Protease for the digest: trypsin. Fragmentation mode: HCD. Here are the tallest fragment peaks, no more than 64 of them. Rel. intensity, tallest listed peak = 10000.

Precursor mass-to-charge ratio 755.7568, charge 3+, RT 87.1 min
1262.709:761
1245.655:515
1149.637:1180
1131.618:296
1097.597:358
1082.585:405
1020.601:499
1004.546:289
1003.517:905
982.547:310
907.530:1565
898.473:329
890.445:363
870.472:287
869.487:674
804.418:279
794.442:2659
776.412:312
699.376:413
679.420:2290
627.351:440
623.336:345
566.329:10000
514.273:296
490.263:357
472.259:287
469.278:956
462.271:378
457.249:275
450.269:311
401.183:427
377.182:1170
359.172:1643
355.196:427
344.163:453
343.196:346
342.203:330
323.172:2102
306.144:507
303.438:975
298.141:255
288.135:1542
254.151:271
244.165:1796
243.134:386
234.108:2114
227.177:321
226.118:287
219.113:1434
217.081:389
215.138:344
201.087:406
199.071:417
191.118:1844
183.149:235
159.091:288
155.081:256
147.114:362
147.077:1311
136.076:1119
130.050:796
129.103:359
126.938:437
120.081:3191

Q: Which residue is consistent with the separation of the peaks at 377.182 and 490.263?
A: A residue mass of 113.084, that of leucine or isoleucine (L/I), matches the observed gap of 113.081.

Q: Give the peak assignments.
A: imm(F) at 120.08, y1-H2O at 129.10, y1 at 147.11, int. GP at 155.08, a2 at 191.12, int. IE-CO at 215.14, b2 at 219.11, int. PQ at 226.12, int. II at 227.18, int. IE at 243.13, y2 at 244.17, int. GPV at 254.15, b3-H2O at 288.14, b3 at 306.14, int. PPQ at 323.17, int. LLD at 342.20, int. PVM(+15.99) at 344.16, y3-NH3 at 355.20, b4-H2O at 359.17, b4 at 377.18, int. GPVM(+15.99) at 401.18, int. PVM(+15.99)I at 457.25, a5 at 462.27, y4 at 469.28, b5-H2O at 472.26, b5 at 490.26, y5 at 566.33, y6 at 679.42, int. PVM(+15.99)IIE at 699.38, y7 at 794.44, b9 at 890.45, y8 at 907.53, b10 at 1003.52, y9 at 1020.60, y20²⁺ at 1097.60, y10 at 1149.64, b12 at 1245.66

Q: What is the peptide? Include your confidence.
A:
1. AFSAIGPVM(+15.99)IIELLDLPPQPK (confidence 99%)

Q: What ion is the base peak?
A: What appears at m/z 566.329 is y5, namely the last 5 residues (PPQPK), charge 1+.

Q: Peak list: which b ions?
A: b2, b3, b4, b5, b9, b10 and b12.

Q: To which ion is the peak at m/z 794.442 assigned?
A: m/z 794.442 corresponds to y7, i.e. the last 7 residues (DLPPQPK), charge 1+.

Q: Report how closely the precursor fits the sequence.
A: The deviation from the calculated m/z of 755.7570 is -0.2 ppm.